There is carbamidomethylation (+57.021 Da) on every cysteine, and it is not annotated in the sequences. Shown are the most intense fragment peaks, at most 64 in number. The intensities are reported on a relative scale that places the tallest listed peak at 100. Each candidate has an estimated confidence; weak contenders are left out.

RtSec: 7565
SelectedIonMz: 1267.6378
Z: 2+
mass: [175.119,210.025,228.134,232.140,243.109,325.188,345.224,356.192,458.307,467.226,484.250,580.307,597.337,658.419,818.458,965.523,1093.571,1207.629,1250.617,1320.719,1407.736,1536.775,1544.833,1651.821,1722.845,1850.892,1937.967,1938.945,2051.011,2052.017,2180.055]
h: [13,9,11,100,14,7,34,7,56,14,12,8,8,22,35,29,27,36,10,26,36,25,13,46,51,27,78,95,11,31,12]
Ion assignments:
175.119  y(1) +R
232.140  y(2) +G
345.224  y(3) +I
458.307  y(4) +L
658.419  y(6) +SI
818.458  y(7) +C
965.523  y(8) +F
1093.571  y(9) +Q
1207.629  y(10) +N
1320.719  y(11) +L
1407.736  y(12) +S
1536.775  y(13) +E
1651.821  y(14) +D
1722.845  y(15) +A
1850.892  y(16) +Q
1937.967  y(17) +S
2051.011  y(18) +L
228.134  b(2) +LN
356.192  b(3) +Q
484.250  b(5) +GA
597.337  b(6) +L
467.226  b(5)-NH3
580.307  b(6)-NH3
243.109  int(NQ)
Possible identities:
  LNQGALSQADESLNQFCSILIGR	99%
Modified residues: only the fixed ones
Formula: C107H176N32O37S
Precursor mass error: +0.6 ppm
Bond coverage: 19 of 22
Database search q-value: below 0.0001
Protein match: DNA 3'-5' helicase II (PA1372, Q9I3X2)
Species: Pseudomonas aeruginosa
Observed mass: 2533.261 Da
Order taken from the database: L1-N2, G4-A5, S18-I19

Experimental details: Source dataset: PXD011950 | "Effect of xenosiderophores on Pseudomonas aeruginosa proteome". The sample analysed here came from Pseudomonas aeruginosa PAO1. Conditions of this sample: strain: PAO1; material: cell lysate; medium: iron-starvation medium. Enzymatic digestion was performed using trypsin. Acquired on Q Exactive.